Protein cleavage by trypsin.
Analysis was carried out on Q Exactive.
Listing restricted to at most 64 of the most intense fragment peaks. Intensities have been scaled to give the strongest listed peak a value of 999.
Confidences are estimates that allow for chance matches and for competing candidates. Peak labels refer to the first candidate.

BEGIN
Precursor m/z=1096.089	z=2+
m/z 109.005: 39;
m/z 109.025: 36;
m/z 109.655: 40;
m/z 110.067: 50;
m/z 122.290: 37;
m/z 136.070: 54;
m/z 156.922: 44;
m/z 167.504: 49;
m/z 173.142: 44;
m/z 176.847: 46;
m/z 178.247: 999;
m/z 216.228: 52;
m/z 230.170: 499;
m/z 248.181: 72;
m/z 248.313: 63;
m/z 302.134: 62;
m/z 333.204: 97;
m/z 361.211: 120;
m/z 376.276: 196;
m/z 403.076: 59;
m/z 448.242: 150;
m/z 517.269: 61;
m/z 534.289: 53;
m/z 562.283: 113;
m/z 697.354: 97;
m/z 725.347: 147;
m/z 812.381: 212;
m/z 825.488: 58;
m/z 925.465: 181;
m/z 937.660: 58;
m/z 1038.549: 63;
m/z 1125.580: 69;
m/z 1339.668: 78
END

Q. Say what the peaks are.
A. tag ion = 230.170 | b(5) = 812.381 | y(1) = 376.276 | b(6) = 925.465 | b(2) = 448.242 | b(4) = 725.347 | b(1) = 361.211 | b(3) = 562.283 | a(4) = 697.354 | b(10) = 1339.668 | b(8) = 1125.580 | b(7) = 1038.549 | internal SVD = 302.134 | a(3) = 534.289

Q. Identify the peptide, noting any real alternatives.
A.
  (tmt)-MSNYSLLSVDYVVDK(tmt) [almost certain]

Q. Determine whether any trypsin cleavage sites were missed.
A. Count: 0.

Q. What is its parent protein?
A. Sulfotransferase 2A1 (SULT2A1, Q06520), residues 228 to 242.

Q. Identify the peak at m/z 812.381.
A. You are looking at b(5) at m/z 812.381, which corresponds to the first 5 residues (MSNYS), charge 1+.

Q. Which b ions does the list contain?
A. b1, b2, b3, b4, b5, b6, b7, b8 and b10.